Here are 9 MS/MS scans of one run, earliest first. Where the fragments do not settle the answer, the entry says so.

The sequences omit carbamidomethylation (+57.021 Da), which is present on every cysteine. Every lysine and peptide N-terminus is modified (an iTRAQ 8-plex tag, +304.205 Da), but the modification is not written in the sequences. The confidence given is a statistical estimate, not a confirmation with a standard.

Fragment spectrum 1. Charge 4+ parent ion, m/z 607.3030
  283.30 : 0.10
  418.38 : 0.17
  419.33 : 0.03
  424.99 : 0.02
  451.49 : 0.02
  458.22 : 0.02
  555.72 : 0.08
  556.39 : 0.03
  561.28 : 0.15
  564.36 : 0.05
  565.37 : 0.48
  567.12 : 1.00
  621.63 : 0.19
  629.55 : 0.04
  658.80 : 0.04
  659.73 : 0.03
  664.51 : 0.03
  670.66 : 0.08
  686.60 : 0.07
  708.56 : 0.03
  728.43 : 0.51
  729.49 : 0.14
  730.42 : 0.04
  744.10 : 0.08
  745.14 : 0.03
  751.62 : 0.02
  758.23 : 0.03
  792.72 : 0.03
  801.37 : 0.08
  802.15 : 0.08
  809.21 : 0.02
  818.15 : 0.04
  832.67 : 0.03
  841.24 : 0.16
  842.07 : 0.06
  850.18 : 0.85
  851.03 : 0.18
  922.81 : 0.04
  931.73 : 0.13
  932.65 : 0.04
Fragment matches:
b2++ 283.30
b1 418.38
b1 iso1 419.33
y4++ 424.99
b2 565.37
y11+++ 567.12
y12+++ 621.63
y7++ 629.55
y13+++ 670.66
y8++ 686.60
b9++ 708.56
b3 728.43
b3 iso1 729.49
y9++ 744.10
y10++ 801.37
y11-H2O++ or y11-NH3++ 841.24
y11++ 850.18
y12++ 931.73
First choice: LM[Oxidation]YPDDNMDM[Dioxidation]LQKR
Reliability: 60%
Other candidates: LM[Oxidation]YPDDNM[Dioxidation]DMLQKR (prob. 25%)
The site of the modification is ambiguous.

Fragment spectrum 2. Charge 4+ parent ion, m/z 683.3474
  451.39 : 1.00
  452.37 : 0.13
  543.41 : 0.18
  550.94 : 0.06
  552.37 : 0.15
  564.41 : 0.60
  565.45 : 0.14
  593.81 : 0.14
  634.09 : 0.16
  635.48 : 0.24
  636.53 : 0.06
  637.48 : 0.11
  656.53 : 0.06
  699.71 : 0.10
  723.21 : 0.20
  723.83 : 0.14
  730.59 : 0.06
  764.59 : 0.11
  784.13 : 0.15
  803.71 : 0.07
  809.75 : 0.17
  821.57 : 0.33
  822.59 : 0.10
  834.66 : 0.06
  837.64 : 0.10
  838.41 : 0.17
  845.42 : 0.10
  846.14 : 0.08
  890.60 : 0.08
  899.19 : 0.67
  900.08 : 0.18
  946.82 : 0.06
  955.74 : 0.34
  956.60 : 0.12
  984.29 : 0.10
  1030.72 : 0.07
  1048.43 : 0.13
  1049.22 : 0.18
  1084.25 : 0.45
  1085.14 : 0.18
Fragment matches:
y1 451.39
y1 iso1 452.37
a2 543.41
b7++ 552.37
y2 564.41
y2 iso1 565.45
b8++ 634.09
y3 635.48
y3 iso1 636.53
y4 764.59
b11++ 784.13
y5 821.57
y5 iso1 822.59
b12++ 834.66
b13++ 899.19
b14++ 955.74
b15++ 984.29
b16++ 1048.43
b17++ 1084.25
First choice: H[Oxidation]IDCASVYGNETEIGEALK
Reliability: 35%
Other candidates: another sequence or form (prob. 65%)

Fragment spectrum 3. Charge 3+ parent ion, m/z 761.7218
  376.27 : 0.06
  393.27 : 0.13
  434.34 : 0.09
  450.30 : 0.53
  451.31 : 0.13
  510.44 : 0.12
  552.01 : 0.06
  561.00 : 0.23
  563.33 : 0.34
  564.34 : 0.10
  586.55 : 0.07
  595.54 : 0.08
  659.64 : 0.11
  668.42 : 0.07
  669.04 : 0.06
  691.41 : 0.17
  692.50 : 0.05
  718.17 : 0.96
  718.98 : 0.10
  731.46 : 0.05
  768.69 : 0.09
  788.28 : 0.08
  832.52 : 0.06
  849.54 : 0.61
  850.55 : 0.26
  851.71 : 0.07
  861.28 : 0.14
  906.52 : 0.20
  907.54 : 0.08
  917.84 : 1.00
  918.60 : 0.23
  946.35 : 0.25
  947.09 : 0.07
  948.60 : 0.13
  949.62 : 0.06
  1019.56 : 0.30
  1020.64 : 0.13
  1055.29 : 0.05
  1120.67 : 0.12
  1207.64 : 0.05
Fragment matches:
y2-NH3 376.27
y2 393.27
b1 434.34
y3 450.30
y3 iso1 451.31
b6++ 510.44
b7++ 561.00
y4 or b2 563.33
b8-H2O++ 595.54
b9-H2O++ 659.64
b9++ 668.42
y5 or b3 691.41
b10++ 718.17
y6-NH3 731.46
b11++ 768.69
y7-NH3 832.52
y7 849.54
y7 iso1 850.55
y15++ or b13++ 861.28
b5 906.52
b5 iso1 907.54
b14++ 917.84
b15++ 946.35
y8 948.60
y8 iso1 949.62
b6 1019.56
b6 iso1 1020.64
b16++ 1055.29
b7 1120.67
b8 1207.64
First choice: EEQSQITSQVTGQIGW[Dioxidation]R
Reliability: 90%
Chemical formula: C89[13C]7H155N28[15N]O35; Backbone bonds with an ion: 11 of 16; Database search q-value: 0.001; Protein: AP-2 complex subunit mu (Ap2m1, P84092); Protein positions: 146-162; Order taken from the database: E2-Q5, G12-I14

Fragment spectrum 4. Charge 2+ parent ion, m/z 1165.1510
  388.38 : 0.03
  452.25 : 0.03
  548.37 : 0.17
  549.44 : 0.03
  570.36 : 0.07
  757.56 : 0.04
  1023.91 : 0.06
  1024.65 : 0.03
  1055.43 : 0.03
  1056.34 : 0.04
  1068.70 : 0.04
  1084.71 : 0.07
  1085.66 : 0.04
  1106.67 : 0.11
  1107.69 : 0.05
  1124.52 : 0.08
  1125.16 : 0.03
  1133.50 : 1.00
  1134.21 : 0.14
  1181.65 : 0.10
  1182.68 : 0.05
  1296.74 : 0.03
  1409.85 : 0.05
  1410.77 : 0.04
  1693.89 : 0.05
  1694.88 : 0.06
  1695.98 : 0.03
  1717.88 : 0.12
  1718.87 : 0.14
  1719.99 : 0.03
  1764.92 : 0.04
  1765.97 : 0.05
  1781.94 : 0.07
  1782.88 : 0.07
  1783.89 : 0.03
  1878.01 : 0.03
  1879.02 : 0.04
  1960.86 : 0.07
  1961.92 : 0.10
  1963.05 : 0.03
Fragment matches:
b1 452.25
y2 548.37
y2 iso1 549.44
y7 1068.70
y8 1181.65
y8 iso1 1182.68
y9 1296.74
y10 1409.85
y10 iso1 1410.77
y13 1693.89
y13 iso1 1694.88
b14 1781.94
b14 iso1 1782.88
y15 1878.01
b15 1879.02
First choice: M[Oxidation]IAGQVLDINLAAEPK + a sodium ion in place of a proton (+21.982 Da) (site open)
Reliability: 40%
Other candidates: another sequence or form (prob. 60%)

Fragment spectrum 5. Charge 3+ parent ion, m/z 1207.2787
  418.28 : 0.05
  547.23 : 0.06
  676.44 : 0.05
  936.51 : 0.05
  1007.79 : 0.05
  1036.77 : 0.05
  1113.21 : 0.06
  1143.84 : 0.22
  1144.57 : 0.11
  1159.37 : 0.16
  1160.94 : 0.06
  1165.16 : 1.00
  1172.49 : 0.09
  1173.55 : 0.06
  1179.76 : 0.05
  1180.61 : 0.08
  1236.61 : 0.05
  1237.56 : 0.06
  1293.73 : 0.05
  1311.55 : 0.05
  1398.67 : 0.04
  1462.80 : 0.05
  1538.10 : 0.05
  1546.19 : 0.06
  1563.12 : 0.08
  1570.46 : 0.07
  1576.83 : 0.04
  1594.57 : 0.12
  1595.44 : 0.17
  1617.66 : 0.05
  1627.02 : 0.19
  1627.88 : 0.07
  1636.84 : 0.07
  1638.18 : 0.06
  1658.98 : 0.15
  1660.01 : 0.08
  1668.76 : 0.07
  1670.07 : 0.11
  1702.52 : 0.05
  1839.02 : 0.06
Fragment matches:
b1 418.28
b2 547.23
b3 676.44
y17++ 1172.49
y9 1236.61
y19++ 1293.73
y10 1668.76
y12 1839.02
First choice: LEEMINELAVAM[Dioxidation]TAVKHEQEYM[Oxidation]EVR
Reliability: 15%
Other candidates: LEEM[Oxidation]INELAVAM[Dioxidation]TAVKHEQEYMEVR (prob. 10%); another sequence or form (prob. 75%)
The site of the modification is ambiguous.

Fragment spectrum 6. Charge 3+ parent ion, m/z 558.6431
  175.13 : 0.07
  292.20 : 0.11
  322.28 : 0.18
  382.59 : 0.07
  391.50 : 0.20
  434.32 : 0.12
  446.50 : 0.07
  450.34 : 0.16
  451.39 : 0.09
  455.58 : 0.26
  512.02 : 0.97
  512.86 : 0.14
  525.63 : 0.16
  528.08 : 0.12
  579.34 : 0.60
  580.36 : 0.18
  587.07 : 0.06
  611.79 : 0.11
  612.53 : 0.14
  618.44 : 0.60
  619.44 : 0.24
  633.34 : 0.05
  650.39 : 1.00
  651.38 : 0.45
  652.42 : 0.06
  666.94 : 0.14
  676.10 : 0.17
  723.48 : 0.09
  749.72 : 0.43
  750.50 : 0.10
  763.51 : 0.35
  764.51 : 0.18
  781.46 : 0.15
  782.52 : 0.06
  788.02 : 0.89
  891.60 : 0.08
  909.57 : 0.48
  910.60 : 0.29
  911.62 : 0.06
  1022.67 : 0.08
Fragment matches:
y1 175.13
y2 322.28
y6++ 382.59
b4++ 391.50
b1 434.32
y3 450.34
b5++ 455.58
b6++ 512.02
y8++ 528.08
y4 579.34
y4 iso1 580.36
b3 618.44
b3 iso1 619.44
y5-NH3 633.34
y5 650.39
y5 iso1 651.38
b9-H2O++ 666.94
b9++ 676.10
b10++ 749.72
y6 763.51
y6 iso1 764.51
b4 781.46
b4 iso1 782.52
y7 891.60
b5 909.57
b5 iso1 910.60
b6 1022.67
First choice: ELAYQIAEQFR via the M+2 peak
Reliability: 90%
Chemical formula: C69[13C]7H118N19[15N]O22; Backbone bonds with an ion: 9 of 10; Order taken from the database: L2-A3

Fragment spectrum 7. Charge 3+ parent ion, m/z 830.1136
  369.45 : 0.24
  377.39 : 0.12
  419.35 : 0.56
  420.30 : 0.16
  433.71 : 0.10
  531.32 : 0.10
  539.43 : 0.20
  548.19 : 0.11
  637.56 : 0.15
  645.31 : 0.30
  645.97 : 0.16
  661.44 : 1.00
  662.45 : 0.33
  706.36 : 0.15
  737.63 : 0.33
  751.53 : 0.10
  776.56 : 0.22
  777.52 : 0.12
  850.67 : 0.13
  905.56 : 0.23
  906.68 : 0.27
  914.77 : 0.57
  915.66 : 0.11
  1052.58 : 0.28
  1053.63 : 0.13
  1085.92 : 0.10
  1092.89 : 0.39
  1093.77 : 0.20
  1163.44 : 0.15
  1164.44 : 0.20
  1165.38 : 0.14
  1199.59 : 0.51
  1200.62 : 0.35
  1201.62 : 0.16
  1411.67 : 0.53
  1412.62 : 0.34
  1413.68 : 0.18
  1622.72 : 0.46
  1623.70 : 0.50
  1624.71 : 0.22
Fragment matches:
b1++ 369.45
y3 419.35
y3 iso1 420.30
y4-NH3 531.32
b4++ 539.43
b6++ 645.31
y5 661.44
y5 iso1 662.45
y11++ 706.36
b1 737.63
y6 776.56
y6 iso1 777.52
b2 850.67
y7 905.56
b10++ 914.77
y8 1052.58
y8 iso1 1053.63
y9 1199.59
y9 iso1 1200.62
y11 1411.67
y11 iso1 1412.62
First choice: KIP[Oxidation]NPDFFEDLEPFR
Reliability: 55%
Other candidates: another sequence or form (prob. 45%)

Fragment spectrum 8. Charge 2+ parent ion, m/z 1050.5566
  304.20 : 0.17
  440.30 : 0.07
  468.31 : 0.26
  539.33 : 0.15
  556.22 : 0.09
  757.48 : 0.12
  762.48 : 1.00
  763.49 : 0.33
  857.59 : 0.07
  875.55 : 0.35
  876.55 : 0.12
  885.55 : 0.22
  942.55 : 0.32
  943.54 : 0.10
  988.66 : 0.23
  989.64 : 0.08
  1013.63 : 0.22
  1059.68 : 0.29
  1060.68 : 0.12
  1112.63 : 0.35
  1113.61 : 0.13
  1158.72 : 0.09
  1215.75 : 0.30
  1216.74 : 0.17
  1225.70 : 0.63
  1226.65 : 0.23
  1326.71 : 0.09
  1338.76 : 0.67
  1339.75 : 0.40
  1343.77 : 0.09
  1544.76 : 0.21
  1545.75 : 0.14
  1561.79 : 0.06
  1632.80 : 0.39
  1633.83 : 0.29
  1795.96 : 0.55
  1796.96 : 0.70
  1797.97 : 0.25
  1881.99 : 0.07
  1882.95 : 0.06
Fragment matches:
y2 304.20
a1 440.30
b1 468.31
b2 539.33
b3 757.48
y6 762.48
y6 iso1 763.49
y7 875.55
y7 iso1 876.55
b4 885.55
b5 942.55
b5 iso1 943.54
y8 988.66
y8 iso1 989.64
a6 1013.63
y9 1059.68
y9 iso1 1060.68
b7 1112.63
b7 iso1 1113.61
y10 1158.72
y11 1215.75
y11 iso1 1216.74
b8 1225.70
b8 iso1 1226.65
y12-NH3 1326.71
b9 1338.76
b9 iso1 1339.75
y12 1343.77
y13-NH3 1544.76
y13-NH3 iso1 1545.75
y13 1561.79
y14 1632.80
y14 iso1 1633.83
b13 1796.96
b13 iso1 1797.97
First choice: YAW[Dioxidation]QGVALLPFVDER
Reliability: 90%
Chemical formula: C91[13C]7H146N23[15N]O27; Backbone bonds with an ion: 10 of 14; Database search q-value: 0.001; Order taken from the database: P10-D13, E14-R15

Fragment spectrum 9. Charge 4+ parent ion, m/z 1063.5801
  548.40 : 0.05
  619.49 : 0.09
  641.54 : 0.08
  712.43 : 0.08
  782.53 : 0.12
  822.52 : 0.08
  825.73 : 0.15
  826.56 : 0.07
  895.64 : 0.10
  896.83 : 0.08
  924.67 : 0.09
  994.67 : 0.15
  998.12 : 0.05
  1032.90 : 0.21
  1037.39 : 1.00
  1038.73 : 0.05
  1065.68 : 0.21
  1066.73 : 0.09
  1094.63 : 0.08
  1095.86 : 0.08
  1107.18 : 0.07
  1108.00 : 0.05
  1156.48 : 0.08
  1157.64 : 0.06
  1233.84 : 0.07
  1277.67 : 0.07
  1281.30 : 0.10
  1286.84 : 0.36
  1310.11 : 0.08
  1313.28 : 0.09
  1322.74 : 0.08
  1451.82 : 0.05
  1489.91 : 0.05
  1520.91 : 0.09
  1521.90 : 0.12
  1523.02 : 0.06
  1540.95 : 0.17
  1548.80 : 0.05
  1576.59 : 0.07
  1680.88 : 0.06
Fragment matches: no assignments
First choice: not identified

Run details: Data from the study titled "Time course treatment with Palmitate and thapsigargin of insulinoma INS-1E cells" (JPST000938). Sample from Rattus rattus. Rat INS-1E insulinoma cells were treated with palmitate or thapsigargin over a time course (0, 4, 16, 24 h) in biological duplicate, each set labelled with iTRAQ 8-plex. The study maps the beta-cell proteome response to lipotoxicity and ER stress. Conditions of this sample: material: INS-1E insulinoma cells; strain: INS-1E. Proteins were cut into peptides with trypsin. Spectra were recorded on LTQ Orbitrap Velos using CID fragmentation. Fragment masses are of low resolution, good to about 0.5 m/z.